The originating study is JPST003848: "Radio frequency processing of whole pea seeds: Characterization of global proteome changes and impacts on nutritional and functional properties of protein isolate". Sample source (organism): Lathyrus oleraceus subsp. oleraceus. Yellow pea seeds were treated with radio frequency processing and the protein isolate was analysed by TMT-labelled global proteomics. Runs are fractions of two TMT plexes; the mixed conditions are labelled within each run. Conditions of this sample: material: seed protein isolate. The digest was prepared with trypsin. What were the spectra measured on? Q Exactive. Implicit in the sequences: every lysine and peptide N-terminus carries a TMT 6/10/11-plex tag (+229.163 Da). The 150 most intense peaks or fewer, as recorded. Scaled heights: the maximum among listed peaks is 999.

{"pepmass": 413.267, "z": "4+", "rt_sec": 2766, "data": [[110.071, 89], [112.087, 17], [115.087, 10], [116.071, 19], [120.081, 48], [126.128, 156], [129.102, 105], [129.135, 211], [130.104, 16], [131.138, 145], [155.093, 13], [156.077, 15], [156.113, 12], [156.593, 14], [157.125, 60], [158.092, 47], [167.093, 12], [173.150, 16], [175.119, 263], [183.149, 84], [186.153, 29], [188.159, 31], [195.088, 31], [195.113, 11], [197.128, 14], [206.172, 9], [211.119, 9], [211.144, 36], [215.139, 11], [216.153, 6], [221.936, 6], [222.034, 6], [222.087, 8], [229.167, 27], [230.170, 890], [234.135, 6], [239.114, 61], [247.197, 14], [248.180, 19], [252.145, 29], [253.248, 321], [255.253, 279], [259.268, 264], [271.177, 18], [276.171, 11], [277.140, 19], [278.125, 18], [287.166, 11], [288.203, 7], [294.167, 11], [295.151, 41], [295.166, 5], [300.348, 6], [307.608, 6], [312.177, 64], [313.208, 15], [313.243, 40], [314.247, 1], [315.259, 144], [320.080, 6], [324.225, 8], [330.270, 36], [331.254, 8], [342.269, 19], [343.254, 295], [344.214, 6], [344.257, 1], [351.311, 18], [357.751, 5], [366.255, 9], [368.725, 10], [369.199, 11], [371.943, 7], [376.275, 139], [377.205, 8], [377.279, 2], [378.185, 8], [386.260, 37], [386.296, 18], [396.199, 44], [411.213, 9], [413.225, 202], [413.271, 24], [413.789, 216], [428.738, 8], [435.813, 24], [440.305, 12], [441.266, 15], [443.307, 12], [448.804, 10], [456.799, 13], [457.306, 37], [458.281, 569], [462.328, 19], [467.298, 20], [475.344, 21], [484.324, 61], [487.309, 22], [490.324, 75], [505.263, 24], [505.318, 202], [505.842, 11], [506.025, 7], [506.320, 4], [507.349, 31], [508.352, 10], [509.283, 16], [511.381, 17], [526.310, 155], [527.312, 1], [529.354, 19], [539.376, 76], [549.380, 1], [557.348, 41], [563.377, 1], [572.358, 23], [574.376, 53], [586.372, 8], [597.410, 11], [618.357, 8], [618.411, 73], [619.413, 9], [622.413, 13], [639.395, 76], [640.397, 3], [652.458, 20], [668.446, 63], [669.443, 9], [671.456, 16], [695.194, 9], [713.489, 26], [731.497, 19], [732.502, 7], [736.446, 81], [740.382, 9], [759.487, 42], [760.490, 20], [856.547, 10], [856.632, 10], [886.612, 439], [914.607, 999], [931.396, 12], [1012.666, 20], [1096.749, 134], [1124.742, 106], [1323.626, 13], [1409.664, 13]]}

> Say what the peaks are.
- 175.119: y1 +R
- 312.177: y2 +H
- 156.593: y2(2+)
- 526.310: y4 +IT
- 639.395: y5 +L
- 736.446: y6 +P
- 368.725: y6(2+)
- 343.254: b1 +I
- 458.281: b2 +D
- 557.348: b3 +V
- 914.607: b4 +K
- 1124.742: b6 +PL
- 158.092: y1-NH3
- 294.167: y2-H2O
- 295.151: y2-NH3
- 396.199: y3-NH3
- 509.283: y4-NH3
- 448.804: b4-H2O(2+)
- 315.259: a1
- 529.354: a3
- 886.612: a4
- 1096.749: a6
- 183.149: int. PL-CO
- 197.128: int. IT-H2O
- 211.119: int. TH-CO
- 211.144: int. PL
- 215.139: int. IT
- 239.114: int. TH
- 572.358: int. DVK
- 110.071: H immonium
- 112.087: R-NH3 immonium
- 230.170: whole tag
- 126.128: tag reporter
- 129.135: tag reporter
- 131.138: tag reporter
- 344.257: b1 iso1
- 527.312: y4 iso1
- 640.397: y5 iso1

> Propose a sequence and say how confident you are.
IDVKPLITHR 99%

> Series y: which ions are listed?
y1, y2, y4, y5 and y6.

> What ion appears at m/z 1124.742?
m/z 1124.742 is due to b6, that is, the first 6 residues (IDVKPL), charge 1+.